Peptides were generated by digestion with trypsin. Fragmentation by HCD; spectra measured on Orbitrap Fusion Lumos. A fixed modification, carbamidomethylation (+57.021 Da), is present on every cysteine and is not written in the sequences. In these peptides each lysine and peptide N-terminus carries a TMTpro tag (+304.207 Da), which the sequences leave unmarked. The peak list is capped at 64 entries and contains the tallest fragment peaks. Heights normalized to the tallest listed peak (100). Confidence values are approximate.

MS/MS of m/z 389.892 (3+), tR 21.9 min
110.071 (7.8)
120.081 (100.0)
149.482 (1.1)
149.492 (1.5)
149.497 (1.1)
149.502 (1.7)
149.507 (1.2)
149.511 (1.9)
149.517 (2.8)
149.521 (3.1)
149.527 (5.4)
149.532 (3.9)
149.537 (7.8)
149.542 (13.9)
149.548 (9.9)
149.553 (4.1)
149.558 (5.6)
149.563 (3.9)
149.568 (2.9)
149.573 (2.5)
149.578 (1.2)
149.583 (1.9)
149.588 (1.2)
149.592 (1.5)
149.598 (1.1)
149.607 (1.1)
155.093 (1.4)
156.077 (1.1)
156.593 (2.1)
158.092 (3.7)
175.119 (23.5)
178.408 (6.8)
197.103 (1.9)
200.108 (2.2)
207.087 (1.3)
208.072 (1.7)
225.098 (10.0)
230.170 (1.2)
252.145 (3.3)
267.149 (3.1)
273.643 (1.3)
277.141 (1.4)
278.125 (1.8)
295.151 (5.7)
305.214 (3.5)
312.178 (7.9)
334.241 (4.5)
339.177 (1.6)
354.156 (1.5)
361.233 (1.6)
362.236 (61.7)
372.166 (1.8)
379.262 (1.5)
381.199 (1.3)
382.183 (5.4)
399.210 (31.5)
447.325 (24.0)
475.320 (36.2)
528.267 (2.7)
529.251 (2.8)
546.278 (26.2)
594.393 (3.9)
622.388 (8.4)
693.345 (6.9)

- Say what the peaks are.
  [(175.119, "y1 +R"), (312.178, "y2 +H"), (156.593, "y2++"), (399.210, "y3 +S"), (200.108, "y3++"), (546.278, "y4 +F"), (273.643, "y4++"), (693.345, "y5 +F"), (362.236, "b1 +G"), (475.320, "b2 +I"), (622.388, "b3 +F"), (158.092, "y1-NH3"), (295.151, "y2-NH3"), (381.199, "y3-H2O"), (382.183, "y3-NH3"), (528.267, "y4-H2O"), (529.251, "y4-NH3"), (334.241, "a1"), (447.325, "a2"), (594.393, "a3"), (197.103, "SH-CO internal"), (207.087, "SH-H2O internal"), (225.098, "SH internal"), (354.156, "FSH-H2O internal"), (372.166, "FSH internal"), (110.071, "imm. H"), (120.081, "imm. F"), (305.214, "tag ion")]

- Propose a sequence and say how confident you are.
  GIFFSHR (confidence 99%)